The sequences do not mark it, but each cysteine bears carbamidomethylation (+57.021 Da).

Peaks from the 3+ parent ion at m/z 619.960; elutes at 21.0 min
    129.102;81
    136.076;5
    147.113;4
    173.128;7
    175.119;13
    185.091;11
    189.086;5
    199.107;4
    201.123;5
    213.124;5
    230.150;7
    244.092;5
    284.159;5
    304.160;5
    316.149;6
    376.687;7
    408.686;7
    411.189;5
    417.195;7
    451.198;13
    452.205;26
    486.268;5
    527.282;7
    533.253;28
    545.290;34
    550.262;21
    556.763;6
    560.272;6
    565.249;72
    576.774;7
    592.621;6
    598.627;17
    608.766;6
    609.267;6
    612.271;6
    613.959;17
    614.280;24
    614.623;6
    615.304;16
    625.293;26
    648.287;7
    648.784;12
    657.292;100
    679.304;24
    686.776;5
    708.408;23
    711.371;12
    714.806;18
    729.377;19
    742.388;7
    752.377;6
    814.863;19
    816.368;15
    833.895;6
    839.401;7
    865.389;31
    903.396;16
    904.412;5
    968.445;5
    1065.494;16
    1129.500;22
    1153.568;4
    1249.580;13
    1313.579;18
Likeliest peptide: KTSIDPSPESHEVM(ox)ER [confident]
Calculated mass: 1856.8574 Da
Matched intensity: 78%
Bond coverage: 13 of 15
Protein: Shugoshin 2 (SGO2, Q562F6)
Protein positions: 1083-1098
Organism: Homo sapiens
Neutral mass: 1856.858 Da
Stretches of unproven order: S3-I4, P8-E9
Peak annotations:
* 173.128 = internal SI-CO
* 175.119 = y1
* 185.091 = internal PS
* 189.086 = internal TS
* 201.123 = internal SI
* 213.124 = b2-NH3
* 230.150 = b2
* 304.160 = y2
* 316.149 = internal SID
* 376.687 = y6-CH4SO^2+
* 408.686 = y6^2+
* 411.189 = internal PSPE
* 417.195 = internal TSID
* 451.198 = y3
* 452.205 = y7^2+
* 486.268 = y4-CH4SO
* 527.282 = b5-H2O
* 533.253 = y9-CH4SO^2+
* 545.290 = b5
* 550.262 = y4
* 565.249 = y9^2+
* 598.627 = precursor-CH4SO^3+
* 608.766 = y10^2+
* 609.267 = y10^2+ isotope
* 613.959 = precursor-H2O^3+
* 614.280 = precursor-NH3^3+
* 625.293 = y11-CH4SO^2+
* 648.287 = y11-H2O^2+
* 648.784 = y11-NH3^2+
* 657.292 = y11^2+
* 679.304 = y5
* 711.371 = b7-H2O
* 714.806 = y12^2+
* 729.377 = b7
* 814.863 = y14^2+
* 816.368 = y6
* 839.401 = y7-CH4SO
* 865.389 = y15^2+
* 903.396 = y7
* 968.445 = y8-CH4SO
* 1065.494 = y9-CH4SO
* 1129.500 = y9
* 1249.580 = y11-CH4SO
* 1313.579 = y11

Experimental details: The sample was taken from Homo sapiens. Conditions of this sample: method: label-free. The digesting enzyme was trypsin. Spectra were acquired by HCD fragmentation.